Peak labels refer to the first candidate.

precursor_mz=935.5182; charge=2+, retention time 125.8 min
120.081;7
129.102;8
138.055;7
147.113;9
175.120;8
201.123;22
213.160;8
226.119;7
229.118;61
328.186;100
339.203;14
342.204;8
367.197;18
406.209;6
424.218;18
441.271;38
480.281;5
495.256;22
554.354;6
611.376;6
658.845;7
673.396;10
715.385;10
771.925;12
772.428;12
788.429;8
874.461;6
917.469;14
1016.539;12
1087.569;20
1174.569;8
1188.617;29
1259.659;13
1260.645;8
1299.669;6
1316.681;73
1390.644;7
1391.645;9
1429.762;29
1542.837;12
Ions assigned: 147.11 y_1, 673.40 y_5, 788.43 y_6, 917.47 y_7, 1016.54 y_8, 1087.57 y_9, 1188.62 y_10, 1259.66 y_11, 1316.68 y_12, 658.85 y_12++, 1429.76 y_13, 715.39 y_13++, 1542.84 y_14, 771.93 y_14++, 229.12 b_2, 328.19 b_3, 441.27 b_4, 554.35 b_5, 611.38 b_6, 129.10 y_1-H2O, 201.12 a_2, 213.16 internal LV, 772.43 y_14++ M+1
Best candidate: DLVLLGATAVEDRLQEK
Estimated probability: 99%
Could also be: none found
Modifications: none; Calculated mass: 1869.0207 Da; Error: +0.6 ppm; Cleavages seen: 12 of 16; Measured neutral mass: 1869.022 Da; Order not fixed by the main ion series: D1-L2, R13-E16

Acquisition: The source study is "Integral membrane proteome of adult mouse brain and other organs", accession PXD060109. Sample: Mus musculus. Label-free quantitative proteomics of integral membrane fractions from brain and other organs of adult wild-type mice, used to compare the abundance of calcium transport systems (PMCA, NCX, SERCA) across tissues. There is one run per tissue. Recorded for this sample: genotype: wild type; material: kidney; extract: integral membrane fraction (carbonate-extracted); time: adult. The proteins had been digested by trypsin.